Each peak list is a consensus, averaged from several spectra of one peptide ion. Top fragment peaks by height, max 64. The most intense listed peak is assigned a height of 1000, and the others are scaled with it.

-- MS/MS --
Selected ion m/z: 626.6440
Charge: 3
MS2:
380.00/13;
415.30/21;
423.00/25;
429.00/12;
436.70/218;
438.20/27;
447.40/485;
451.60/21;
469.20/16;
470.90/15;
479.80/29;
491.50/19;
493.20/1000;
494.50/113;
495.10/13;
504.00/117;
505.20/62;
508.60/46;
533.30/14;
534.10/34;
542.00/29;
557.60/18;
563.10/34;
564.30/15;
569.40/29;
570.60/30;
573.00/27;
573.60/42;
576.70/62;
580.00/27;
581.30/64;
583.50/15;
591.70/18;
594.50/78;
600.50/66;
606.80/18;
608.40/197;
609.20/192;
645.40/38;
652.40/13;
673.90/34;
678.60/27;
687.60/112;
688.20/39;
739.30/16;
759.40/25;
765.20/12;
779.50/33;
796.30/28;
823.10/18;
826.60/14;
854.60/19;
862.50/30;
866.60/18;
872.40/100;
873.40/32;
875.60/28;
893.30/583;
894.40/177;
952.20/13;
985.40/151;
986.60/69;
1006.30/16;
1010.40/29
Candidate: AHHADIGGILPGSM[+15.9949]PSSSK
How sure: high
Modifications: oxidation on M14
Molecular formula: C79H128N24O27S
Monoisotopic mass: 1876.9101 Da
Matched intensity: 68%
Backbone bonds with an ion: 7 of 18
Protein match: Uncharacterized protein C11D3.15 (SPAC11D3.15, Q10094)
Peak identities: 436.70 is b9^2+; 447.40 is y9^2+; 493.20 is b10^2+; 504.00 is y10^2+; 608.40 is y13-18^2+; 645.40 is b6; 673.90 is y14^2+; 687.60 is b14^2+; 759.40 is b8; 796.30 is y8; 872.40 is b9; 873.40 is b9 isotope; 893.30 is y9; 894.40 is y9 isotope; 985.40 is b10; 986.60 is b10 isotope

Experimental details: The analysed material came from Schizosaccharomyces pombe. Fragmentation | CID. Fragments were measured at unit resolution, so match them within 0.5 m/z.